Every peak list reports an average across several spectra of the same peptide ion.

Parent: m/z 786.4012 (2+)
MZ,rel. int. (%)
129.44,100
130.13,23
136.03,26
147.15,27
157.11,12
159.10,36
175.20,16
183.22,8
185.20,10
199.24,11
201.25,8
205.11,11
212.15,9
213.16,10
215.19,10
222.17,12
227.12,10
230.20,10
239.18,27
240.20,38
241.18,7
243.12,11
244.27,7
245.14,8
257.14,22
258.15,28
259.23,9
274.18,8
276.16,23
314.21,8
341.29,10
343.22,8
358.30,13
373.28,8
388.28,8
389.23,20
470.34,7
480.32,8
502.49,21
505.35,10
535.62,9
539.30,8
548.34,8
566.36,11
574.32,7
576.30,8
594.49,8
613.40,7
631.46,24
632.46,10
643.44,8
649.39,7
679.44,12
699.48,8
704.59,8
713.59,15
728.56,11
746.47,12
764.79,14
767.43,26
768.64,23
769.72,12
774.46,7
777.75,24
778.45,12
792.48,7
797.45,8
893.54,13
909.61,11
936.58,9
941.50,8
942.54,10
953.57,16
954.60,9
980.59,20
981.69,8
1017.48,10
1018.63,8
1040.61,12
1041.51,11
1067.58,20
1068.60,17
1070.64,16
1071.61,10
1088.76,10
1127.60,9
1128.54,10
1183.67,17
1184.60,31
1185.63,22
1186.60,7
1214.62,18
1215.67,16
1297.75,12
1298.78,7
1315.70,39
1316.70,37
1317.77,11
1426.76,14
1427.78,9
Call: KQTFSSFDELLEK
How sure: 99%
Modified residues: none
Formula: C71H110N16O24
Monoisotopic mass: 1570.7879 Da
Backbone bonds with an ion: 11 of 12
Order not fixed by the main ion series: K1-Q2
Fragment assignments: y1-NH3 = 130.13 | y1 = 147.15 | b2-H2O = 239.18 | b2-NH3 = 240.20 | b2 = 257.14 | y2-H2O = 258.15 | y2 = 276.16 | b3-NH3 = 341.29 | b3 = 358.30 | y3 = 389.23 | y4 = 502.49 | b4 = 505.35 | b5-H2O = 574.32 | y5-H2O = 613.40 | y5 = 631.46 | y5+i = 632.46 | b6 = 679.44 | b12²⁺ or y12-H2O²⁺ = 713.59 | y6 = 746.47 | y7 = 893.54 | b8 = 941.50 | y8 = 980.59 | y8+i = 981.69 | y9 = 1067.58 | y9+i = 1068.60 | b9 = 1070.64 | b9+i = 1071.61 | b10 = 1183.67 | y10 = 1214.62 | y10+i = 1215.67 | y11 = 1315.70 | y11+i = 1316.70 | y12-NH3 = 1426.76 | y12-NH3+i = 1427.78

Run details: Sampled organism(s): Zea mays. Method used for fragmentation: HCD. Fragment masses are of low resolution, good to about 0.5 m/z.